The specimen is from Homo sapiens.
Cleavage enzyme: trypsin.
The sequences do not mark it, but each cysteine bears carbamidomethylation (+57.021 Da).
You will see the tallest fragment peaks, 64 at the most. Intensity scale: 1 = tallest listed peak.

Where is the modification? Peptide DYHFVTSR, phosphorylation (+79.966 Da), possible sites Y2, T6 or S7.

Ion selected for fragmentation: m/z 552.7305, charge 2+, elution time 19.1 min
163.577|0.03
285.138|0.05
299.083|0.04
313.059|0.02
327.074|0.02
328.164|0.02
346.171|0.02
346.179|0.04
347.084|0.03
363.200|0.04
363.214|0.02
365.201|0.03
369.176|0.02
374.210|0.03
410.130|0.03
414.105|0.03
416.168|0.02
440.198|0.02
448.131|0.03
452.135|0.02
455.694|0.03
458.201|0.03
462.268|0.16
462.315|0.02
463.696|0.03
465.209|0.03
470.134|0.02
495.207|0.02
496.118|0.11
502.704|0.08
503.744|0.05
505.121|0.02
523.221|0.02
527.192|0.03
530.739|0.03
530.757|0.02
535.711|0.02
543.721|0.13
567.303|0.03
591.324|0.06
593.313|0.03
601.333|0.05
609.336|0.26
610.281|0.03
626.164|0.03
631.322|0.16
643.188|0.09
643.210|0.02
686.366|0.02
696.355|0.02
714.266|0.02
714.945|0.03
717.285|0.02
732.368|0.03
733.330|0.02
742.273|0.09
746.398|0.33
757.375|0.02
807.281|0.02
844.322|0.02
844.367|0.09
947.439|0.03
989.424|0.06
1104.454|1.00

y4 at 462.268, y5 at 609.336 and y6 at 746.398 can be explained by Y2 but not by T6. With the modification on Y2 there is a fit to y4 at 462.268, y5 at 609.336 and y6 at 746.398; with it on S7 there is not. It sits on Y2: DY[+79.9663]HFVTSR.

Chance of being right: 0.99
Peaks accounted for:
y3-17 346.171
y3 363.200
y4 462.268
y7^2+ 495.207
b3 496.118
parent-98^2+ 503.744
parent-18^2+ 543.721
y5-18 591.324
y5 609.336
b4 643.188
a5 714.266
b5 742.273
y6 746.398
y7 989.424
parent 1104.454